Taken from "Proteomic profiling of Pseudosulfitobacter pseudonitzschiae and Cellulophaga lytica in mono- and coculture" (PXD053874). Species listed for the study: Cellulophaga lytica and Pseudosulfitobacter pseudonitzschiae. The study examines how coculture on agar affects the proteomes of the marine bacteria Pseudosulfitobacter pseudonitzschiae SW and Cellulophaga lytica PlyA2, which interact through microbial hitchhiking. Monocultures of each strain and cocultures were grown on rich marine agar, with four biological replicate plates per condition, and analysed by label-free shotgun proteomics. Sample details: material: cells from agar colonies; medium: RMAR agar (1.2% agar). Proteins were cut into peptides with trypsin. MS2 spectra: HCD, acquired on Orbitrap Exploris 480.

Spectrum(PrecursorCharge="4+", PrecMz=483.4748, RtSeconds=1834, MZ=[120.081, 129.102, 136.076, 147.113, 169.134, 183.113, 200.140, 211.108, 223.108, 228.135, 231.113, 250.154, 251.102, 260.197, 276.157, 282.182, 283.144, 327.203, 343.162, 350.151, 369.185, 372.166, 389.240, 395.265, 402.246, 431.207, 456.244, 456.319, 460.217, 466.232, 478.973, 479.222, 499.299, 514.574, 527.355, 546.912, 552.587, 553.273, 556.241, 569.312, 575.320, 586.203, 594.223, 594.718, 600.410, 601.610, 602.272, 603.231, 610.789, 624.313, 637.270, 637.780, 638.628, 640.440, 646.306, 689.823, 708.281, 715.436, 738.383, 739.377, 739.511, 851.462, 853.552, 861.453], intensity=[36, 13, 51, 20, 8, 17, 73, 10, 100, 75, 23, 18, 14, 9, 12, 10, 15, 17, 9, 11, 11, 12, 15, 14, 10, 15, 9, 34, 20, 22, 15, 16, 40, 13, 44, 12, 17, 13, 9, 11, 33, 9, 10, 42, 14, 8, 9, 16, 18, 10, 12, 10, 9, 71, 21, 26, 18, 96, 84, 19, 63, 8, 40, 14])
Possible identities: {"QFNYSADNINLNPNIR with a calcium ion in place of two protons (+37.947 Da) (unlocalised)": 0.40}
Neutral mass: 1929.870 Da
Fragment matches: imm F 120.081, imm Y 136.076, y4++ 250.154, b3-H2O+ 372.166, y3+ 402.246, parent-H2O++++ 478.973, parent-NH3++++ 479.222, y4+ 499.299, y10-NH3++ 602.272, y10++ 610.789, y11++ 646.306, y12++ 689.823